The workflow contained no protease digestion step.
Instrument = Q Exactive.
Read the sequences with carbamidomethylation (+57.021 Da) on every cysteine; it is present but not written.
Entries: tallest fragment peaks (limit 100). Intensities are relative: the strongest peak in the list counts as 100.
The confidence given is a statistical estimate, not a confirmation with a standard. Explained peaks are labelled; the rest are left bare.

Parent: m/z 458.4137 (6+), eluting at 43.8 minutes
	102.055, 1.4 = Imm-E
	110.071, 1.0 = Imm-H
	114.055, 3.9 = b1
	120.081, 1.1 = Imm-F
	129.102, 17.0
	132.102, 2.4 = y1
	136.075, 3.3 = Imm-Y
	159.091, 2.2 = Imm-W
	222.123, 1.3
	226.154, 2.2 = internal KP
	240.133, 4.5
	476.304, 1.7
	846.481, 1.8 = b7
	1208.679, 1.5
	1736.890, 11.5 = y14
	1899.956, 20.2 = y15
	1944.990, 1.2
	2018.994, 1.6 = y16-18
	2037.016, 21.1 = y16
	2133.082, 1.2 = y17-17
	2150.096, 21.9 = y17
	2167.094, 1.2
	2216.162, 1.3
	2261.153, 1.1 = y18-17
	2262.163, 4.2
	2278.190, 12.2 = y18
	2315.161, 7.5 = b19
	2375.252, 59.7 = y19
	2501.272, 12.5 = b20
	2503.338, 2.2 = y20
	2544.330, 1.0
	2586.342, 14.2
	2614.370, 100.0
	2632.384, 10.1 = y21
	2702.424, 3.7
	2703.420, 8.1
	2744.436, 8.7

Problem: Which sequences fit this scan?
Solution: (ac)-AEKPKLHYFNARGRMESTRWLL, very high, 99%

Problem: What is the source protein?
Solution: Glutathione S-transferase A1 (GSTA1, P08263), residues 2 to 23.